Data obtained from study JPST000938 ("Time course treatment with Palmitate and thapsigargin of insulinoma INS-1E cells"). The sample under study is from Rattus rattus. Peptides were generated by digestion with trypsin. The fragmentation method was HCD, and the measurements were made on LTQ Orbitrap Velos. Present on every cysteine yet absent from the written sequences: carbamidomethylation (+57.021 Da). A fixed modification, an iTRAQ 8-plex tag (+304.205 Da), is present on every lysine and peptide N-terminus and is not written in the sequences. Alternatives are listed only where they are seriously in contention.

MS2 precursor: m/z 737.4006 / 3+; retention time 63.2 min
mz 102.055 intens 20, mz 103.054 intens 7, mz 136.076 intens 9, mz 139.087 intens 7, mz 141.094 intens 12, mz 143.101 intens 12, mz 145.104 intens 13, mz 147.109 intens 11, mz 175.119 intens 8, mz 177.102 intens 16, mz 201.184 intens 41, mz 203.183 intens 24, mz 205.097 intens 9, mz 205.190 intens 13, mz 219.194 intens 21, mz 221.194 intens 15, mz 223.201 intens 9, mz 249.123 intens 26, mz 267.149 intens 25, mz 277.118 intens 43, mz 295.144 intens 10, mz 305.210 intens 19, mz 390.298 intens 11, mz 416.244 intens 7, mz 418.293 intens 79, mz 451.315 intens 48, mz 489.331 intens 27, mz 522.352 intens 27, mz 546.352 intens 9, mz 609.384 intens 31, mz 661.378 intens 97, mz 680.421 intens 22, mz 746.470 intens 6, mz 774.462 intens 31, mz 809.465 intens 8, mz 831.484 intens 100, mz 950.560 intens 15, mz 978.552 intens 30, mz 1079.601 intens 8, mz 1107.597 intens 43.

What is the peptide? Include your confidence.
LAGDLGFEFFEASAK
Probability: 99%

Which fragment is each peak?
- 102.055: immonium E
- 177.102: internal-GF-CO
- 205.097: internal-GF
- 249.123: internal-FE-CO
- 267.149: internal-FF-CO
- 277.118: internal-FE
- 295.144: internal-FF
- 305.210: whole tag
- 390.298: a1
- 418.293: b1
- 451.315: y1
- 489.331: b2
- 522.352: y2
- 546.352: b3
- 609.384: y3
- 661.378: b4
- 680.421: y4
- 746.470: a5
- 774.462: b5
- 809.465: y5
- 831.484: b6
- 950.560: a7
- 978.552: b7
- 1079.601: a8
- 1107.597: b8

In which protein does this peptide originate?
GTP-binding protein Rab-3D (Rab3d, Q63942, Rattus norvegicus), residues 153 to 167.

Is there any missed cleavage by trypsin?
The peptide contains none.

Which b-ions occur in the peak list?
b1, b2, b3, b4, b5, b6, b7 and b8.

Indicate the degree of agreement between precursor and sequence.
The computed m/z is 737.4033; the error is therefore -3.6 ppm.